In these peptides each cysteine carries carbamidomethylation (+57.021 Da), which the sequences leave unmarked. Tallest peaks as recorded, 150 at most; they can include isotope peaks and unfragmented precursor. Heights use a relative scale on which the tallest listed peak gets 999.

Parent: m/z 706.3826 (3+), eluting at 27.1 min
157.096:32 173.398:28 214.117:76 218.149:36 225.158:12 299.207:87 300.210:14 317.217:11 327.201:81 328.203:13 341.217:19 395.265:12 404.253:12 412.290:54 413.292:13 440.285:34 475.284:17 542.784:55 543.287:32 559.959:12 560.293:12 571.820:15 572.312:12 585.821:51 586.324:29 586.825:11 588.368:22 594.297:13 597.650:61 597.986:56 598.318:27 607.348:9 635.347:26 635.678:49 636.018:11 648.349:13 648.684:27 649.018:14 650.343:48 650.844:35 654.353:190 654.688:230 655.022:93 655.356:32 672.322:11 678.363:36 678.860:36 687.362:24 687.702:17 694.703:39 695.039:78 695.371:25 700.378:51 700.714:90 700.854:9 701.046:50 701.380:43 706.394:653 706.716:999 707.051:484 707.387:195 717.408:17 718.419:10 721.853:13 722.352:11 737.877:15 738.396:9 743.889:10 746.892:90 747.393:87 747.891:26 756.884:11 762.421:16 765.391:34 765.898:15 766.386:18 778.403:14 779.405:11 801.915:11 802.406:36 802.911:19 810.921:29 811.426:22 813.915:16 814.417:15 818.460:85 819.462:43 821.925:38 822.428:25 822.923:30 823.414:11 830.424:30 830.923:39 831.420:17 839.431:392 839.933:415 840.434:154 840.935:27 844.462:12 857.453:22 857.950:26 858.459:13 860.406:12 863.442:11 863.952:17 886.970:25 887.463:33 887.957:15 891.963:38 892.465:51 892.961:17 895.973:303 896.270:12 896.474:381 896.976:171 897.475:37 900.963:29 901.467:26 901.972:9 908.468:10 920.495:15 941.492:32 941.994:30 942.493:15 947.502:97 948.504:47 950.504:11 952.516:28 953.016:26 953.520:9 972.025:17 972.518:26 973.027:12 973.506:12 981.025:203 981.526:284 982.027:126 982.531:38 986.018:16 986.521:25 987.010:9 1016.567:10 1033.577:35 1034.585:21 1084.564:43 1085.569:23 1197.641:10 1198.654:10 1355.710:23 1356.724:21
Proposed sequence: GVGLLGQHGTIHETEIASVAK
Probability: 99%
Next best: n/a
Molecular formula: C92H153N27O30 | Calculated monoisotopic mass: 2116.1277 Da | Explained intensity: 65% | Bonds covered: 18 of 20 | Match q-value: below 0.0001 | Protein match: D-alanyl-D-alanine carboxypeptidase (FEAC_08450, A0A0D8FWD0) | Protein positions: 88-108 | Peptide ends: one end was not made by the enzyme
Peak assignments:
b2 157.096
b3 214.117
y2 218.149
y3-H2O 299.207
y3-H2O 13C 300.210
y3 317.217
b4 327.201
b4 13C 328.203
int GLLG 341.217
y4 404.253
a5 412.290
a5 13C 413.292
b5 440.285
y5 475.284
y10^2+ 542.784
y10^2+ 13C 543.287
b12^2+ 585.821
b12^2+ 13C 586.324
b12^2+ 13C2 586.825
y6 588.368
b7-H2O 607.348
y18^3+ 635.347
y18^3+ 13C 635.678
y18^3+ 13C2 636.018
b13^2+ 650.343
b13^2+ 13C 650.844
y19^3+ 654.353
y19^3+ 13C 654.688
y19^3+ 13C2 655.022
y19^3+ 13C3 655.356
y13^2+ 678.363
y13^2+ 13C 678.860
parent-H2O^3+ 700.378
parent-NH3^3+ 700.714
b14^2+ 700.854
parent-NH3^3+ 13C 701.046
parent-NH3^3+ 13C2 701.380
y7 717.408
y14-H2O^2+ 737.877
y14^2+ 746.892
y14^2+ 13C 747.393
y14^2+ 13C2 747.891
b15-NH3^2+ 756.884
b8 762.421
b15^2+ 765.391
b15^2+ 13C 765.898
y15-H2O^2+ 801.915
b9-NH3 802.406
y15^2+ 810.921
y15^2+ 13C 811.426
y8 818.460
y8 13C 819.462
b16^2+ 821.925
b16^2+ 13C 822.428
b16^2+ 13C2 822.923
y16-H2O^2+ 830.424
y16-NH3^2+ 830.923
y16-NH3^2+ 13C 831.420
y16^2+ 839.431
y16^2+ 13C 839.933
y16^2+ 13C2 840.434
y16^2+ 13C3 840.935
b17^2+ 857.453
b17^2+ 13C 857.950
b17^2+ 13C2 858.459
y17-H2O^2+ 886.970
y17-NH3^2+ 887.463
b18-H2O^2+ 891.963
b18-NH3^2+ 892.465
b18-NH3^2+ 13C 892.961
y17^2+ 895.973
y17^2+ 13C 896.474
y17^2+ 13C2 896.976
y17^2+ 13C3 897.475
b18^2+ 900.963
b18^2+ 13C 901.467
b18^2+ 13C2 901.972
b10 920.495
b19-H2O^2+ 941.492
b19-H2O^2+ 13C 941.994
b19-H2O^2+ 13C2 942.493
y9 947.502
y9 13C 948.504
b19^2+ 950.504
y18^2+ 952.516
y18^2+ 13C 953.016
y18^2+ 13C2 953.520
y19-H2O^2+ 972.025
y19-NH3^2+ 972.518
y19-NH3^2+ 13C 973.027
y19^2+ 981.025
y19^2+ 13C 981.526
y19^2+ 13C2 982.027
y19^2+ 13C3 982.531
b20^2+ 986.018
b20^2+ 13C 986.521
b11-NH3 1016.567
b11 1033.577
b11 13C 1034.585
y10 1084.564
y10 13C 1085.569
y11 1197.641
y11 13C 1198.654
y13 1355.710
y13 13C 1356.724

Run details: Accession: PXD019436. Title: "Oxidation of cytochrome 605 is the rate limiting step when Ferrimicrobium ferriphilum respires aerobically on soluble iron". Species of origin: Ferrimicrobium acidiphilum DSM 19497. Sample details: run type: fraction series; strain: DSM 19497; material: cells; fraction: basic reverse phase fraction 10. Digestion enzyme: trypsin. Which instrument and fragmentation? Orbitrap Fusion and HCD.